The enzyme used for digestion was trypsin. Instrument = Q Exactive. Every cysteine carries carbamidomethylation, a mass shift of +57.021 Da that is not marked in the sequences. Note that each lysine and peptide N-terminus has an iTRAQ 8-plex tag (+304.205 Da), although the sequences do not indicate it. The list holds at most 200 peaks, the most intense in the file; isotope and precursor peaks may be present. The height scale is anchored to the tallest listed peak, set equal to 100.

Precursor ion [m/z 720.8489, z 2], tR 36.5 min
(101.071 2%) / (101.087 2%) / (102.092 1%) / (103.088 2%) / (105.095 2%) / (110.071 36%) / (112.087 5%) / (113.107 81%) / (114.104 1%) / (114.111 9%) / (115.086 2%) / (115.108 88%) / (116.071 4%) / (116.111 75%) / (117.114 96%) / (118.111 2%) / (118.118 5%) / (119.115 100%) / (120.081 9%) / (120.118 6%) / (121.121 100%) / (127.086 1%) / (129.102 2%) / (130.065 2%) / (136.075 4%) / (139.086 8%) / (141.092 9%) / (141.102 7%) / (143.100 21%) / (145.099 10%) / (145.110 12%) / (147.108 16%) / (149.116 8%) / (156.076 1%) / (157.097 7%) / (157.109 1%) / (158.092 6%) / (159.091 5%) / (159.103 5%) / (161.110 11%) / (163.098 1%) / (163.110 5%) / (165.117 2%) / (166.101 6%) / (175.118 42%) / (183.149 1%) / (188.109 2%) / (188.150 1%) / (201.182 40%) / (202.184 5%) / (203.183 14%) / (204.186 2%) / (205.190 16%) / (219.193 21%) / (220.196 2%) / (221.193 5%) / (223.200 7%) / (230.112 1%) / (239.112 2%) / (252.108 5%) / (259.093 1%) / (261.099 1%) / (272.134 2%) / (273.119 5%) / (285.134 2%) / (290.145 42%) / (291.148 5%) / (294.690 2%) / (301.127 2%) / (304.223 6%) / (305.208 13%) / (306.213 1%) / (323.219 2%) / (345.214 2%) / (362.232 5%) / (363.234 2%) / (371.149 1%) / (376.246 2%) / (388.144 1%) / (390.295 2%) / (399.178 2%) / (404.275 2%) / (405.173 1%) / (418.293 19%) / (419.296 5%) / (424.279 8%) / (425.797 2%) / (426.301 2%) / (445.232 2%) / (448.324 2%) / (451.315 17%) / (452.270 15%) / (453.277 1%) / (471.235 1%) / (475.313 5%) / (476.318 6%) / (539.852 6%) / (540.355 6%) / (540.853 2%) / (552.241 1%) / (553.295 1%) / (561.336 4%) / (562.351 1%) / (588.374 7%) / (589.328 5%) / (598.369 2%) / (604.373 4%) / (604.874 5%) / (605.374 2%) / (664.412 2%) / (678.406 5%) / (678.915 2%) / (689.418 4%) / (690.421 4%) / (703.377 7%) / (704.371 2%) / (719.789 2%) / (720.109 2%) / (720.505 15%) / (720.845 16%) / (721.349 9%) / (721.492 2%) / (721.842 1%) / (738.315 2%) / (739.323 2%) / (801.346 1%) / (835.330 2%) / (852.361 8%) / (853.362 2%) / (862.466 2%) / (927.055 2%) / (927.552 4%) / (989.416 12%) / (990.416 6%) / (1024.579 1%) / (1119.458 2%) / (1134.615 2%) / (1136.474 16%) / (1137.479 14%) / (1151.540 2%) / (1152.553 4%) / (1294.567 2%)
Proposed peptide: FHNWFDDR
ID confidence: 0.99
Competing matches: n/a
Elemental formula: C60[13C]7H89N18[15N]O17
Theoretical neutral mass: 1439.6889 Da
Error: -3.9 ppm
Backbone bonds with an ion: 7 of 7
Annotated peaks:
  121.121 reporter
  119.115 reporter
  117.114 reporter
  115.108 reporter
  113.107 reporter
  116.111 reporter
  290.145 y2
  175.118 y1
  110.071 imm. H
  720.845 prec 2+
  452.270 b1
  305.208 tag ion
  989.416 y7
  721.349 prec 2+ isotope
  114.111 reporter
  424.279 a1
  852.361 y6
  703.377 b3
  158.092 y1-NH3
  990.416 y7 isotope
  120.118 reporter
  273.119 y2-NH3
  112.087 imm. R-NH3
  118.118 reporter
  159.091 imm. W
  291.148 y2 isotope
  589.328 b2
  561.336 a2
  853.362 y6 isotope
  1151.540 b6
  118.111 reporter
  738.315 y5
  835.330 y6-NH3
  272.134 y2-H2O
  445.232 b4 2+
  739.323 y5 isotope
  453.277 b1 isotope
  306.213 tag ion isotope
  405.173 y3
  552.241 y4
  388.144 y3-NH3
  157.109 y1-H2O
  114.104 reporter